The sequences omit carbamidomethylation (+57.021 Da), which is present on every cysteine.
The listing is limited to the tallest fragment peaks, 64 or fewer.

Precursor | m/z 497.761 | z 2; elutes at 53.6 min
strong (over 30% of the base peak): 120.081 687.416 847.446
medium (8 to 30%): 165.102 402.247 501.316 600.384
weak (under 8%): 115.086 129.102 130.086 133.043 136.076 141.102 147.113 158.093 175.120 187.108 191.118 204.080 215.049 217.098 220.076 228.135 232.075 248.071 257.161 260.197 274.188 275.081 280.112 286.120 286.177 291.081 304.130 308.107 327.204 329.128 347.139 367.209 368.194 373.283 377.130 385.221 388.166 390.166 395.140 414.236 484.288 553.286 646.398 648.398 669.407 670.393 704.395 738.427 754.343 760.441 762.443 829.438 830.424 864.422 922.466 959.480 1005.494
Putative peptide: FCSVVQVR 99%
PTMs: only the fixed ones | Calculated mass: 993.5066 Da | Explained intensity: 73% | Order not fixed by the main ion series: none
Marked peaks:
y1+ +R	175.120
y2+ +V	274.188
y3+ +Q	402.247
y4+ +V	501.316
y5+ +V	600.384
y6+ +S	687.416
y7+ +C	847.446
b2+ +FC	308.107
b3+ +S	395.140
y1-NH3+	158.093
y2-NH3+	257.161
y3-NH3+	385.221
y4-NH3+	484.288
y6-H2O+	669.407
y6-NH3+	670.393
y7-H2O+	829.438
y7-NH3+	830.424
b3-H2O+	377.130
a2+	280.112
int. SV	187.108
int. CS-CO	220.076
int. VQ	228.135
int. CS	248.071
int. SVV	286.177
int. VVQ	327.204
int. CSV-H2O	329.128
int. CSV	347.139
int. SVVQ	414.236
imm. F	120.081
imm. C(cam)	133.043

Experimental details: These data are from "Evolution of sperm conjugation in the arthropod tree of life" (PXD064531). Conditions of this sample: organism: Cuerna striata; material: spermatostyles (pooled from several males); extract: SDS-PAGE gel slice, in-gel tryptic digest; fraction: gel slice 4. Digestion: trypsin. Data acquired on Orbitrap Fusion Lumos.